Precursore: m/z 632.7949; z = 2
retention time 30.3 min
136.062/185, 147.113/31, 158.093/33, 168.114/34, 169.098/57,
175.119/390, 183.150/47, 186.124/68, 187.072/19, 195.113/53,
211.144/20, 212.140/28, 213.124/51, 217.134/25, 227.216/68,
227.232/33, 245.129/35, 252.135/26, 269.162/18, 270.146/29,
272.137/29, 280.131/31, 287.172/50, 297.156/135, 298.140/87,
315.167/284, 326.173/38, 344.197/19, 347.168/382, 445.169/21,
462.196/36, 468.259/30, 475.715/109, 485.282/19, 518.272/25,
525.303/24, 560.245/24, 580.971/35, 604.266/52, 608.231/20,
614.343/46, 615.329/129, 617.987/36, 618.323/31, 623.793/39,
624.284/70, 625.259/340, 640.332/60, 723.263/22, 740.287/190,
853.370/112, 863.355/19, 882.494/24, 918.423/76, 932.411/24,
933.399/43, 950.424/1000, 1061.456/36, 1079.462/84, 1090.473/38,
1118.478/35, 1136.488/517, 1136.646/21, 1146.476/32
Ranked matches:
#1 KGEPLDYDGDR (prob. 99%)
PTMs: none; Chemical formula: C53H81N15O21; Calculated mass: 1263.5731 Da; Precursor mass error: +1.7 ppm; Matched intensity: 81%; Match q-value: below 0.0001; Protein match: Protein disulfide-isomerase A4 (pdia4, Q1ECX9); Residues: 142-152; Measured neutral mass: 1263.575 Da; Order not shown by the fragments: G9-D10
Ions assigned:
mz,ion
158.093,y1-17
168.114,b2-18
169.098,b2-17
175.119,y1
183.150,internal-PL-28
186.124,b2
187.072,internal-GE
211.144,internal-PL
272.137,y2-18
287.172,a3
297.156,b3-18
298.140,b3-17
315.167,b3
326.173,internal-PLD
347.168,y3
445.169,y4-17
462.196,y4
475.715,y8^2
525.303,b5
604.266,internal-PLDYD
608.231,y5-17
623.793,precursor-18^2
624.284,precursor-17^2
625.259,y5
640.332,b6
723.263,y6-17
740.287,y6
853.370,y7
918.423,b8
932.411,y8-18
933.399,y8-17
950.424,y8
1061.456,y9-18
1079.462,y9
1090.473,b10
1118.478,y10-18
1136.488,y10

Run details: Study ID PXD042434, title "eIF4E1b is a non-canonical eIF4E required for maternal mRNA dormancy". The origin of the sample is Danio rerio. The enzyme used for digestion was trypsin. These are HCD spectra.